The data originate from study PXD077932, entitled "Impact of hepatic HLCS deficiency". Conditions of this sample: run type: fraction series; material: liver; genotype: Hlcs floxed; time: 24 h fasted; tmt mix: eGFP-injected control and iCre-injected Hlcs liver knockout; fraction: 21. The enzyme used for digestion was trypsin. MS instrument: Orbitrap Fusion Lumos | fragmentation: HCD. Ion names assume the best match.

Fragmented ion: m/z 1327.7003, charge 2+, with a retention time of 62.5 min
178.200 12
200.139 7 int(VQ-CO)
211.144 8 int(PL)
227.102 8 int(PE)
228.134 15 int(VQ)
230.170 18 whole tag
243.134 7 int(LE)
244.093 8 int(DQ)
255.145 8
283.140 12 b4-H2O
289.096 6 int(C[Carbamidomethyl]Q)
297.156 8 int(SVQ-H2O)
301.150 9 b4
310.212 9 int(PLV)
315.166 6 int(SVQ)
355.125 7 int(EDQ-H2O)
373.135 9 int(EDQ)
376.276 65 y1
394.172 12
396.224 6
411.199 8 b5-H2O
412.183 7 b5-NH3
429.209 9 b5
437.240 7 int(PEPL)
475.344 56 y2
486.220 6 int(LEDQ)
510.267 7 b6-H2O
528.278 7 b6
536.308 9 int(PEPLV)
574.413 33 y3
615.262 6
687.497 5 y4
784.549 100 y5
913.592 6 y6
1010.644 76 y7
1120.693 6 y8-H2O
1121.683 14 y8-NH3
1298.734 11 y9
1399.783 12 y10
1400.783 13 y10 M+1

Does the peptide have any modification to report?
Yes, this peptide has carbamidomethylation on C14 and a TMT 6/10/11-plex tag on K22.

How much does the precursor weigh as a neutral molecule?
Subtract 1.00728 from the m/z and multiply the result by 2: 2653.386 Da.

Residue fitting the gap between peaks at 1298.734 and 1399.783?
Observed 101.049, residue mass 101.048, matched to threonine (T).

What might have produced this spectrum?
  GGSVQVLEDQELTC[Carbamidomethyl]QPEPLVVK[TMT6plex] [99%]

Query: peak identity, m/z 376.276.
That's y1 at m/z 376.276, in other words the last residue (K), charge 1+.

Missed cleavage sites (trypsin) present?
None present.